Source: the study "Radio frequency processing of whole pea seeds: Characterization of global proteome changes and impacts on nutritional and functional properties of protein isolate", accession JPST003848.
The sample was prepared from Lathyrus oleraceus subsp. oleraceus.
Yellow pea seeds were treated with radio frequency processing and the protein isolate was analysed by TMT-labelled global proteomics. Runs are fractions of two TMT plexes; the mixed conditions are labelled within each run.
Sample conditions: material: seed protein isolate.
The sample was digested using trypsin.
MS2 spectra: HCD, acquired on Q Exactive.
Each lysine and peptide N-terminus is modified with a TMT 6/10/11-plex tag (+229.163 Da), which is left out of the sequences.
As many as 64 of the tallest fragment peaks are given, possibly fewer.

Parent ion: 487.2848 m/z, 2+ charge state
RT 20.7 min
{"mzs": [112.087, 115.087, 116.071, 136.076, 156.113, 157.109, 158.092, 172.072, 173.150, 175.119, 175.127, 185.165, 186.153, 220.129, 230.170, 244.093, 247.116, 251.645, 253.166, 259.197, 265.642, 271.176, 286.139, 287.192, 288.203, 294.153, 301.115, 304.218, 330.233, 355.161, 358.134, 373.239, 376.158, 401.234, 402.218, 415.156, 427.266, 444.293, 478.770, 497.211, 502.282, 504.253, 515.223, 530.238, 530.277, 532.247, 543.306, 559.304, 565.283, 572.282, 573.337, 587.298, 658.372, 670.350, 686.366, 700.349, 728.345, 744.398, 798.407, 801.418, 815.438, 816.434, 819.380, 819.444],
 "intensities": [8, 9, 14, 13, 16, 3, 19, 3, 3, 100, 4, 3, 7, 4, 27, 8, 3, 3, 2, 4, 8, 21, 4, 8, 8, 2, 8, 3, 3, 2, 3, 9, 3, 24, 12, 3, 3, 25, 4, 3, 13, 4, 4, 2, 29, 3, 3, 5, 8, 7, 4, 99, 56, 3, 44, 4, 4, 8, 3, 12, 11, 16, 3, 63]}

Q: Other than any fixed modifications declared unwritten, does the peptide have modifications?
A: No modifications to list.

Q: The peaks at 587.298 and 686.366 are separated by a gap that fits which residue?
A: Spacing 99.068 -> valine (V), residue mass 99.068.

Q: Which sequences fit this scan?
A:
* GNEGVIR (99%)

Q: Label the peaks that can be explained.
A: 175.12 y1+, 288.20 y2+, 444.29 y4+, 573.34 y5+, 287.19 b1+, 401.23 b2+, 530.28 b3+, 587.30 b4+, 686.37 b5+, 157.11 y1-H2O+, 158.09 y1-NH3+, 271.18 y2-NH3+, 427.27 y4-NH3+, 670.35 y6-NH3+, 259.20 a1+, 373.24 a2+, 502.28 a3+, 559.30 a4+, 658.37 a5+, 478.77 parent-NH3++, 244.09 int NE, 286.14 int EGV, 301.12 int NEG, 112.09 imm(R-NH3), 230.17 tag ion

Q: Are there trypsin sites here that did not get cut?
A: There are none.

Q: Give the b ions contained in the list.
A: b1, b2, b3, b4 and b5.

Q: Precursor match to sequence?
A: Calc. m/z 487.2850, error -0.5 ppm.